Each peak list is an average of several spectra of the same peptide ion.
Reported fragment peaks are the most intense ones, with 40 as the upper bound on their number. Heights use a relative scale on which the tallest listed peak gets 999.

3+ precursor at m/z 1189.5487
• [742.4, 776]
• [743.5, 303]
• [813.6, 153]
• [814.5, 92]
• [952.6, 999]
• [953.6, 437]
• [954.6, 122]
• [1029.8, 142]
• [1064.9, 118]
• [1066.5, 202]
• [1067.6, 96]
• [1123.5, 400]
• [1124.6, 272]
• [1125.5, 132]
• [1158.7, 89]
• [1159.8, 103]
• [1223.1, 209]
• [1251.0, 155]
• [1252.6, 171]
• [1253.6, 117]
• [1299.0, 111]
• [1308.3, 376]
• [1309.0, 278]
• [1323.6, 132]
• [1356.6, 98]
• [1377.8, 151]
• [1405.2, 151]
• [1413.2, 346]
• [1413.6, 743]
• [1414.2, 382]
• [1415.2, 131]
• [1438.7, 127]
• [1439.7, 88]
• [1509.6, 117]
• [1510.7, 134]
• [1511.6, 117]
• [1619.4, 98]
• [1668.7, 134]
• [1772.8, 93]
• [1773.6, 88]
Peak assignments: 952.6 [y9], 742.4 [y7], 1413.6 [b25 2+], 953.6 [y9 13C], 1123.5 [y11], 1308.3 [b23 2+], 743.5 [y7 13C], 1124.6 [y11 13C], 1066.5 [y10], 1252.6 [y12], 1251.0 [b22 2+], 813.6 [b7], 1377.8 [y25 2+], 1029.8 [b17 2+], 1510.7 [y15 13C], 1668.7 [b30 2+], 1323.6 [y13], 1438.7 [y14], 1064.9 [b18 2+], 1253.6 [y12 13C], 1509.6 [y15], 1299.0 [b23-H2O 2+], 1356.6 [b24 2+], 1067.6 [y10 13C], 1772.8 [b15], 814.5 [b7 13C], 1439.7 [y14 13C]
Potential peptides:
  IIHTQGYPM[+15.9949]C[+57.0215]PDDEVWVADAEGNPLPQGEVGR	90%
Elemental formula: C154H232N42O52S2
Calculated mass: 3565.6242 Da
Explained intensity: 75%
Backbone bonds with an ion: 12 of 31
Species: Escherichia coli
Stretches of unproven order: I1-Y7, P8-V15, W16-V17, P26-V30, G31-R32

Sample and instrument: The sample was prepared from Escherichia coli. Fragmentation method: CID. Expect fragment mass errors of up to 0.5 m/z.